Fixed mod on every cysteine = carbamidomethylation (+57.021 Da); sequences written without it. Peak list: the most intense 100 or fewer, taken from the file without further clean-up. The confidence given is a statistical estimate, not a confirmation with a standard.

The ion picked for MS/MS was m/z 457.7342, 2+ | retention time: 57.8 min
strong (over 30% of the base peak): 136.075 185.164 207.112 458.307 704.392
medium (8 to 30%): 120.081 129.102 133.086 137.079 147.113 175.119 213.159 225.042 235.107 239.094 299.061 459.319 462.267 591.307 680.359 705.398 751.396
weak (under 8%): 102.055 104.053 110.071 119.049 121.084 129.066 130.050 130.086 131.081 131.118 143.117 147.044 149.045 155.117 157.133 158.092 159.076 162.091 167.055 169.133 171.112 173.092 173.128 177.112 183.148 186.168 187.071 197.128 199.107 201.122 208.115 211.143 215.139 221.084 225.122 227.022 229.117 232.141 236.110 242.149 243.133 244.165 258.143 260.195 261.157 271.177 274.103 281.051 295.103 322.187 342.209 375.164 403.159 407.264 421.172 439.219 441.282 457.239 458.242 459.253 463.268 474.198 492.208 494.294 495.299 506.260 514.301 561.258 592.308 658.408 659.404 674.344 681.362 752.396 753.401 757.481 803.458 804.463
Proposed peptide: YAGESFIK
Estimated probability: 99%
Bonds covered: 6 of 7
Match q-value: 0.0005
Measured neutral mass: 913.454 Da
Matched peaks: imm E (102.055), imm F (120.081), imm F M+1 (121.084), internal AG (129.066), y1-H2O (129.102), y1-NH3 (130.086), imm Y (136.075), imm Y M+1 (137.079), y1 (147.113), internal GE-CO (159.076), internal GE (187.071), a2 (207.112), a2 M+1 (208.115), b2 (235.107), b2 M+1 (236.110), y2 (260.195), internal FI (261.157), internal GES (274.103), b4-H2O (403.159), y3 (407.264), b4 (421.172), y4 (494.294), y4 M+1 (495.299), y6 (680.359), y6 M+1 (681.362), y7 (751.396), y7 M+1 (752.396), y7 M+2 (753.401)

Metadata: The digesting enzyme was trypsin. Mass spectrometer: Q Exactive HF. Fragmentation method: HCD.